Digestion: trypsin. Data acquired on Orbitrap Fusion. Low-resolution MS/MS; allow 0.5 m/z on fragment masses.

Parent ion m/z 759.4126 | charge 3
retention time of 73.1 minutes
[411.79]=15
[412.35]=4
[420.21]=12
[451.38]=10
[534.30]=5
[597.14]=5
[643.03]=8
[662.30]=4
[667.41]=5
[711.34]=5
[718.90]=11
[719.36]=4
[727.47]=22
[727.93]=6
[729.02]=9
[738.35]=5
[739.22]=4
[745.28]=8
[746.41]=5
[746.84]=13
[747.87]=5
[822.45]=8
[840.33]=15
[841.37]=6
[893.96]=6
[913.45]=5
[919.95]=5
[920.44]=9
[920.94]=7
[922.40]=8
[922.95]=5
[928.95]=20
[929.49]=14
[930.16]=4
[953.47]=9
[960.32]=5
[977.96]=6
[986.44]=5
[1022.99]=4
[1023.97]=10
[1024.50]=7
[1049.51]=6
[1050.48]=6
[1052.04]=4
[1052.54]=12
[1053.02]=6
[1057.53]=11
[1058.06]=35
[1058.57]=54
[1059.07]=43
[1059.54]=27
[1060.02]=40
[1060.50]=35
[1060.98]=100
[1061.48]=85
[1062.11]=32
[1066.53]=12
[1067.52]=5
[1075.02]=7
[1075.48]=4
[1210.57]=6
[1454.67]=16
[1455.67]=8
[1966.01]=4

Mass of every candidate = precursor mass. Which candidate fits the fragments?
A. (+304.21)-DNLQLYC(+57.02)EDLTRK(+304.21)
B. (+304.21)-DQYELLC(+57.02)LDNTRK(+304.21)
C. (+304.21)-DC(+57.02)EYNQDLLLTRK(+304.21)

B. How many b and y ions match? 7 for A, 15 for B and 6 for C.

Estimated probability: 99%
Annotation:
y4++: 411.79
b1: 420.21
y1: 451.38
y8++: 662.30
b3: 711.34
y9++ or b9-H2O++: 718.90
b9++: 727.93
y4: 822.45
b4: 840.33
b4 iso1: 841.37
b12++: 913.45
y12-H2O++: 919.95
y12++: 928.95
b5: 953.47
b6-NH3: 1049.51
y6: 1050.48
b6: 1066.53
b6 iso1: 1067.52
y7: 1210.57
b9: 1454.67
b9 iso1: 1455.67